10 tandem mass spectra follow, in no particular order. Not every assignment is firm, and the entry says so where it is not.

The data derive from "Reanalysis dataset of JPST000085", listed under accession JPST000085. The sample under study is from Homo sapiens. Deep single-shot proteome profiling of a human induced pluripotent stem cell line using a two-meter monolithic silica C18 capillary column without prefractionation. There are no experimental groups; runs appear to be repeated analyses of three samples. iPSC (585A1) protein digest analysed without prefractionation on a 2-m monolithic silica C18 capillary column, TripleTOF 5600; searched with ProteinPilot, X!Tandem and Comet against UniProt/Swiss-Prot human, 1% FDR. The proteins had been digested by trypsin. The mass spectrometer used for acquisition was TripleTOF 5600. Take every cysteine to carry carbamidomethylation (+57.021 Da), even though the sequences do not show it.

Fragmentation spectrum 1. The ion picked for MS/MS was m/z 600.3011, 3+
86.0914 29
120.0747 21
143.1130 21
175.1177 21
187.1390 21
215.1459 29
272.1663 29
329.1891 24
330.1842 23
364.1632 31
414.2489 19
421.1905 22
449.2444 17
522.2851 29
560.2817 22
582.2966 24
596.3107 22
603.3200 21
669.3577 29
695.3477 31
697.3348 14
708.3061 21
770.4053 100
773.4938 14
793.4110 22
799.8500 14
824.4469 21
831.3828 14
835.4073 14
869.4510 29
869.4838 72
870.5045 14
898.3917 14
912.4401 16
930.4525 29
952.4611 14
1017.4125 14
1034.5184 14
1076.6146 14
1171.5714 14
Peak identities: 770.4053 y6; 869.4838 y7; 522.2851 y4; 669.3577 y5; 930.4525 b9; 912.4401 b9-H2O; 831.3828 b8
Matches:
1) TLDTDLDGVVTFDLFK	very likely, 90%
Modifications: none
Elemental formula: C82H127N17O28
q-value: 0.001
Protein: Calpain-1 catalytic subunit (CAPN1, P07384)
Species: Homo sapiens
Stretches of unproven order: T1-G8, D13-K16

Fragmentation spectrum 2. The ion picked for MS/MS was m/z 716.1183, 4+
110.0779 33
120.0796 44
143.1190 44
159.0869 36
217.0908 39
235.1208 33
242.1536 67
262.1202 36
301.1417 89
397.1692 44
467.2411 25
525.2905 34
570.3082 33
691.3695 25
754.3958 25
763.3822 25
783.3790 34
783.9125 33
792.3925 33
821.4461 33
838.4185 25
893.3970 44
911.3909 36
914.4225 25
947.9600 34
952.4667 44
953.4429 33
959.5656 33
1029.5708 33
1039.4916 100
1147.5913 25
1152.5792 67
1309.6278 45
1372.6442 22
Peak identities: 1039.4916 y9; 1152.5792 y10; 120.0796 immonium F; 143.1190 a2; 952.4667 y8; 783.3790 y14 2+; 947.9600 y17 2+; 570.3082 b5
Matches:
1) AVWNVLGNLSEIQGEVLSFDGNRTDK	toss-up, 60%

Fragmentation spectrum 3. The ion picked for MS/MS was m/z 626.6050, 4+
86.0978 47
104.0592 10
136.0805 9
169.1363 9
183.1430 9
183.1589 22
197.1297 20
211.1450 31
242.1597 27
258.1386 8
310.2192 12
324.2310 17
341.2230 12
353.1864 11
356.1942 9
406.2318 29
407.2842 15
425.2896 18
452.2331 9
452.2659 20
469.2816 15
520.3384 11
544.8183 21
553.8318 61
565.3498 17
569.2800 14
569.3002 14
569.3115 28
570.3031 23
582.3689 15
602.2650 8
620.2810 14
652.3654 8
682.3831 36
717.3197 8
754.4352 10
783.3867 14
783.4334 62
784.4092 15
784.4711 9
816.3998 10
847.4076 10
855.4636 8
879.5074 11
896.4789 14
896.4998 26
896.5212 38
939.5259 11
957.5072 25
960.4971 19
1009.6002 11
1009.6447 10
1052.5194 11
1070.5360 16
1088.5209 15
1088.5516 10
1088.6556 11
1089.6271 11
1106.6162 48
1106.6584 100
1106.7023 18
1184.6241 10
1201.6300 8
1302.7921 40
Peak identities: 1106.6584 y10; 783.4334 y7; 553.8318 y10 2+; 86.0978 immonium L/I; 1302.7921 y12; 896.5212 y8; 682.3831 y6; 211.1450 internal-LP; 406.2318 y4; 957.5072 b11; 544.8183 y10-H2O 2+; 197.1297 internal-PV; 324.2310 internal-PLL; 1070.5360 b12-H2O; 582.3689 b6; 469.2816 b5; 569.3002 y5; 341.2230 internal-ILN; 1088.6556 y10-H2O; 1089.6271 y10-NH3; 1009.6002 y9; 1088.5516 b12; 1184.6241 b13-NH3; 169.1363 internal-PV-CO; 1201.6300 b13; 652.3654 b7-NH3
Matches:
1) GAILNISSGSGMLPVPLLTIYSATK	near certain, 99%
Modifications: none
Elemental formula: C113H191N27O34S
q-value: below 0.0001
Protein: Very-long-chain 3-oxoacyl-CoA reductase (HSD17B12, Q53GQ0)
Species: Homo sapiens
Stretches of unproven order: G1-N5, S7-G11, P14-V15, S22-K25

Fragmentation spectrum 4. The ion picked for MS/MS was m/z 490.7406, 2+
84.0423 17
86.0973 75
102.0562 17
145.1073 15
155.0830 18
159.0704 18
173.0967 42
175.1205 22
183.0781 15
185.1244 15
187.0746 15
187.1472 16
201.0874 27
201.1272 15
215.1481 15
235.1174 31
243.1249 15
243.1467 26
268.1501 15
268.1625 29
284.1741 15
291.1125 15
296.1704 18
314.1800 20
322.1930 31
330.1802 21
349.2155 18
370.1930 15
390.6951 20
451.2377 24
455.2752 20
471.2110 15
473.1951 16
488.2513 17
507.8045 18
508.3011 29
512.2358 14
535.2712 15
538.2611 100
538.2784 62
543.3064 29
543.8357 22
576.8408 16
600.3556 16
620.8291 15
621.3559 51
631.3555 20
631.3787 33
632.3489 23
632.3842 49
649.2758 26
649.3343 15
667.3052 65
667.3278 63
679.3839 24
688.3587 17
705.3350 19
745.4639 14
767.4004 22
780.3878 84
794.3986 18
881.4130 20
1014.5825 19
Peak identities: 538.2611 y4; 780.3878 y6; 86.0973 immonium L/I; 667.3052 y5; 322.1930 y2; 201.0874 b2; 451.2377 y3; 175.1205 y1; 390.6951 y6 2+; 102.0562 a1; 183.0781 b2-H2O; 512.2358 b5-H2O
Matches:
1) EALESEFR	near certain, 99%
Modifications: none
Elemental formula: C42H65N11O16
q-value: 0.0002
Protein: Exocyst complex component 7 (EXOC7, Q9UPT5)
Species: Homo sapiens
Stretches of unproven order: E1-A2

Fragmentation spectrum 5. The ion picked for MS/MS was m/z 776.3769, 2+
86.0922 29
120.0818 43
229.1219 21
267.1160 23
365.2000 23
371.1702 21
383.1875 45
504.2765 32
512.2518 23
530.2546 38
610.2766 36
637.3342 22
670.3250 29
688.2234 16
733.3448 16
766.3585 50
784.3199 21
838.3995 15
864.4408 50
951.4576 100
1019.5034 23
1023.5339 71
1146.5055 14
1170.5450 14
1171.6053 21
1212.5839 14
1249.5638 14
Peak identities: 951.4576 y7; 864.4408 y6; 383.1875 b4; 120.0818 immonium F; 530.2546 b5; 670.3250 b7-H2O; 512.2518 b5-H2O
Matches:
1) [Gln->pyro-Glu]-QIGTFASVEQFWR	very likely, 90%
Modifications: cyclisation to pyroglutamate on the N-terminus
Elemental formula: C73H102N18O20
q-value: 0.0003
Protein: Eukaryotic translation initiation factor 4E type 2 (EIF4E2, O60573)
Species: Homo sapiens
Stretches of unproven order: Q1-T4, V8-R13

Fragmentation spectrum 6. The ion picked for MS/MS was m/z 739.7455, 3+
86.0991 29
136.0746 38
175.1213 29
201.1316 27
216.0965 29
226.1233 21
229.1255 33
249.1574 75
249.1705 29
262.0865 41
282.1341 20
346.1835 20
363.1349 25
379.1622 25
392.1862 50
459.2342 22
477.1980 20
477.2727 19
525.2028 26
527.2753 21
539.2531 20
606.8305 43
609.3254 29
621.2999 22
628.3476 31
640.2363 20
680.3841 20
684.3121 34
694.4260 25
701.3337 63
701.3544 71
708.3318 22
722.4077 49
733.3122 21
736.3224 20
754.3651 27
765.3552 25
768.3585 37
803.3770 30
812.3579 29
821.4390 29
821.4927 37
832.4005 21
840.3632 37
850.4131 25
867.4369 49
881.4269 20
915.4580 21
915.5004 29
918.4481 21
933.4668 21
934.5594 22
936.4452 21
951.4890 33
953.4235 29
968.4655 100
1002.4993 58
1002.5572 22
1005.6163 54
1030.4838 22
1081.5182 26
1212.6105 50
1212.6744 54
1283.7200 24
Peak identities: 701.3337 y5; 1002.4993 y8; 1005.6163 b10; 1212.6744 y10; 722.4077 b7; 606.8305 y10 2+; 684.3121 y5-NH3; 86.0991 immonium L/I; 175.1213 y1; 609.3254 b6; 934.5594 b9; 915.4580 y7
Matches:
1) GIHGPFLVIAPLSTIPNWER	very likely, 90%
Modifications: none
Elemental formula: C105H161N27O26
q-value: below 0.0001
Protein: Chromodomain-helicase-DNA-binding protein 7 (CHD7, Q9P2D1)
Species: Homo sapiens
Stretches of unproven order: G1-F6, V8-I9, P11-L12, T14-I15, P16-E19

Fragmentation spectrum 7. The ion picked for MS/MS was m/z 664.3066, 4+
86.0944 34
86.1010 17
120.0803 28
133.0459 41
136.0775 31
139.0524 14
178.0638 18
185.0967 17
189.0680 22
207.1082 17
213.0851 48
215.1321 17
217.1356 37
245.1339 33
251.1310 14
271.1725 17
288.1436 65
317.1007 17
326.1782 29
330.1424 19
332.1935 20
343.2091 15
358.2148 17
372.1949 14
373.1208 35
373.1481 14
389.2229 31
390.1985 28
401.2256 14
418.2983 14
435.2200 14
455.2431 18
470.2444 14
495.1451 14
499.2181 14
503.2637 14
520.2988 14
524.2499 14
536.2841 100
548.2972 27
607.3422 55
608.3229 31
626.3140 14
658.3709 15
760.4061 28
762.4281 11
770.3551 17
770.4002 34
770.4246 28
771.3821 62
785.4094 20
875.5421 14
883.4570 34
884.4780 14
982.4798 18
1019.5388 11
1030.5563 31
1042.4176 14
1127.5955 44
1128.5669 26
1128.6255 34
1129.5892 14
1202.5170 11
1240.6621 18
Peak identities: 536.2841 y5; 1127.5955 y10; 373.1208 internal-CPD; 86.0944 immonium L/I; 883.4570 y8; 136.0775 immonium Y; 120.0803 immonium F; 548.2972 b5; 189.0680 b2; 332.1935 y3; 1240.6621 y11; 358.2148 internal-LPF; 372.1949 y4-NH3; 401.2256 b4; 520.2988 a5; 1042.4176 b9
Matches:
1) MGVLFCSSCCPDLPFIYAFGGQK	very likely, 90%
Modifications: only the fixed ones
Elemental formula: C119H176N28O33S4
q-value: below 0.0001
Protein: Periodic tryptophan protein 1 homolog (PWP1, Q13610)
Species: Homo sapiens
Stretches of unproven order: M1-G2, V3-L4, C6-C9, C10-D12, P14-F15, I16-A18, F19-G20, G21-K23

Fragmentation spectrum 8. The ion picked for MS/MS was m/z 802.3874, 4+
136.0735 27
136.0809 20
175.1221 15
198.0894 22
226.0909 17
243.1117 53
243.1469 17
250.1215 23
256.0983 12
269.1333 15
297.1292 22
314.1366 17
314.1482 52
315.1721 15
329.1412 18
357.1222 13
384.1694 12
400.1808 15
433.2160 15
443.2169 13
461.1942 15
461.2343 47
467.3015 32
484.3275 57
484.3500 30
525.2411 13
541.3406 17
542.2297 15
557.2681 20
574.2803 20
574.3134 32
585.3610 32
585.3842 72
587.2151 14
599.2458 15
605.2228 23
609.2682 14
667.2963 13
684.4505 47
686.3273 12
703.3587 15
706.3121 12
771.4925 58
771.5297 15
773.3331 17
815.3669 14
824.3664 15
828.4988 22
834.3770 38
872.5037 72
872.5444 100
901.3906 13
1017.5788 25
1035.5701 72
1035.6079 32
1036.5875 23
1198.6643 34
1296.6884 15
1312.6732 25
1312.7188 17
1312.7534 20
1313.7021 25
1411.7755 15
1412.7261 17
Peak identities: 872.5037 y8; 1035.5701 y9; 771.4925 y7; 484.3275 y4; 243.1117 b2; 314.1482 b3; 684.4505 y6; 834.3770 b7; 1198.6643 y10; 467.3015 y4-NH3; 585.3610 y5; 574.3134 b5; 136.0735 immonium Y; 1017.5788 y9-H2O; 1312.6732 y11; 557.2681 b5-NH3; 175.1221 y1; 703.3587 b6; 1411.7755 y12; 542.2297 internal-NYYT; 686.3273 b6-NH3
Matches:
1) NQAFIEMNTEEAANTMVNYYTSVTPVLR	very likely, 90%
Modifications: none
Elemental formula: C139H216N36O47S2
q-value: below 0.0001
Protein: Polypyrimidine tract-binding protein 1 (PTBP1, P26599)
Species: Homo sapiens
Stretches of unproven order: N1-Q2, F4-I5, N8-M16, P25-L27

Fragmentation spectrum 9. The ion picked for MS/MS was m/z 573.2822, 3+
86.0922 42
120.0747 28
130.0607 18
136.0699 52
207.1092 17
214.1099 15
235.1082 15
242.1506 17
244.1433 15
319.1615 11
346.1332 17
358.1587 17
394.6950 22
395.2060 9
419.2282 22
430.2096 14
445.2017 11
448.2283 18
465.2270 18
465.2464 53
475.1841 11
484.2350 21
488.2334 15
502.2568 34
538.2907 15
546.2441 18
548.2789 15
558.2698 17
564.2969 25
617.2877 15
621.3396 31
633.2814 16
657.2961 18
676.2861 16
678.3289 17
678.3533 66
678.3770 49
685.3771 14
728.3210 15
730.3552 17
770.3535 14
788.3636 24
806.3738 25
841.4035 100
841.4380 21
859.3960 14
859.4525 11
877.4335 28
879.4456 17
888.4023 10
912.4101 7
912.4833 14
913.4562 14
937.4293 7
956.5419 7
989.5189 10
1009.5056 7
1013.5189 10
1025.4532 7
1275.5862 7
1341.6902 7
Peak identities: 841.4035 y8; 678.3533 y7; 465.2464 y4; 621.3396 y6; 877.4335 b8; 358.1587 internal-IED; 558.2698 b5; 1013.5189 y10; 1275.5862 y12
Matches:
1) LSIEDFTAYGGVFGNK	very likely, 90%
Modifications: none
Elemental formula: C79H116N18O25
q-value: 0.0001
Protein: V-type proton ATPase subunit S1 (ATP6AP1, Q15904)
Species: Homo sapiens
Stretches of unproven order: L1-E4, T7-A8, G11-V12, F13-K16

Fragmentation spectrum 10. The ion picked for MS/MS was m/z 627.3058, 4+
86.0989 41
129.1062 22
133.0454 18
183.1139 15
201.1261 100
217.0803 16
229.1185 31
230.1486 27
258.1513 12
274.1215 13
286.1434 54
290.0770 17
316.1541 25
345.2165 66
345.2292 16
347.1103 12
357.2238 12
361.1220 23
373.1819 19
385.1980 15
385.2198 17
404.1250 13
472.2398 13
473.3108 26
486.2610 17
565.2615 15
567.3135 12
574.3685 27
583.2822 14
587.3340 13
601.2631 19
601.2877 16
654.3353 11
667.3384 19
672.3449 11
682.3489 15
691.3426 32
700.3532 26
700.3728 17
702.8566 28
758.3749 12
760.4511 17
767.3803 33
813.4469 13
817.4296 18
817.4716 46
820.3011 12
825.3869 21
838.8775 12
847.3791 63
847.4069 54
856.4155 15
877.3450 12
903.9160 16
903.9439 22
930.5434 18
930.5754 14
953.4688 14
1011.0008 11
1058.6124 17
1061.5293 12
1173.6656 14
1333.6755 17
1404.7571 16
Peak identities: 201.1261 a2; 345.2165 y3; 847.3791 y14 2+; 286.1434 b3; 817.4716 y7; 86.0989 immonium L/I; 767.3803 y13 2+; 229.1185 b2; 702.8566 y12 2+; 574.3685 y5; 230.1486 y2-H2O; 700.3532 b7; 473.3108 y4; 316.1541 internal-VTD; 361.1220 internal-CEA; 667.3384 y11 2+; 133.0454 immonium C(cam); 930.5434 y8; 760.4511 y6; 1058.6124 y9; 486.2610 b5; 1333.6755 y11; 601.2877 b6; 903.9160 y15 2+; 565.2615 y14 3+; 682.3489 b7-H2O; 953.4688 y16 2+; 583.2822 b6-H2O; 404.1250 internal-CDQ; 813.4469 b8; 1061.5293 y18 2+; 258.1513 a3; 758.3749 y13-H2O 2+; 838.8775 y14-NH3 2+; 1011.0008 y17 2+
Matches:
1) DLGVTDVLCEACDQLGWTKPTK	near certain, 99%
Modifications: only the fixed ones
Elemental formula: C107H172N28O37S2
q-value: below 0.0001
Protein: Probable ATP-dependent RNA helicase DDX47 (DDX47, Q9H0S4)
Species: Homo sapiens
Stretches of unproven order: D1-L2, C12-D13, P20-K22